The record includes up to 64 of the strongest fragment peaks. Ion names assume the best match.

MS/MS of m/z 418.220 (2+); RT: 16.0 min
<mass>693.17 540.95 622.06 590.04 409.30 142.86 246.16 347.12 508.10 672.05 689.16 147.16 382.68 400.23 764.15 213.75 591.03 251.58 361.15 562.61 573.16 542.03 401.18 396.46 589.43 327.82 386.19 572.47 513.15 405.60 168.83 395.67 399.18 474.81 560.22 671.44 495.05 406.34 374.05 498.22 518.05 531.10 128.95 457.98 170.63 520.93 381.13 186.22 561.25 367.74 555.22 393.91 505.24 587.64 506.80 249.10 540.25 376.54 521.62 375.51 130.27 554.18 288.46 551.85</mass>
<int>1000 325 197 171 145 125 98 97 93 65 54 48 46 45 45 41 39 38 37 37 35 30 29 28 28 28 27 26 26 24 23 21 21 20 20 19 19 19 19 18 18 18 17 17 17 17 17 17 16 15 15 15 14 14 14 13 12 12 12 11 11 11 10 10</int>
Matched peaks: y6 (693.17), y5 (622.06), b6 (590.04), p-H2O^2 (409.30), b2 (142.86), y2 (246.16), y6^2 (347.12), y4 (508.10), b7-NH3 (672.05), b7 (689.16), y7^2 (382.68), y7 (764.15), b3 (213.75), b6 isotope (591.03), y3 (361.15), b6-NH3 (573.16), b4 (327.82)
Proposed peptides:
#1 AAANFDVK (confident, 99%)
Modified residues: none | Share of listed intensity explained: 65% | Protein's organism: Trichococcus patagoniensis | Residues the ladder does not order: none

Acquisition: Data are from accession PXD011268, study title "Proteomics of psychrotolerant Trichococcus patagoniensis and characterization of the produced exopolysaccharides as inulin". Sampled organism(s): Trichococcus patagoniensis. Experimental condition: strain: DSM 18806T; material: cells; treatment: growth at 0 °C; extract: French press lysate, in-gel tryptic digest; fraction: gel slice c. The protease here was trypsin. Tandem mass spectra were obtained on LTQ Orbitrap by means of CID fragmentation. Fragments were measured at unit resolution, so match them within 0.5 m/z.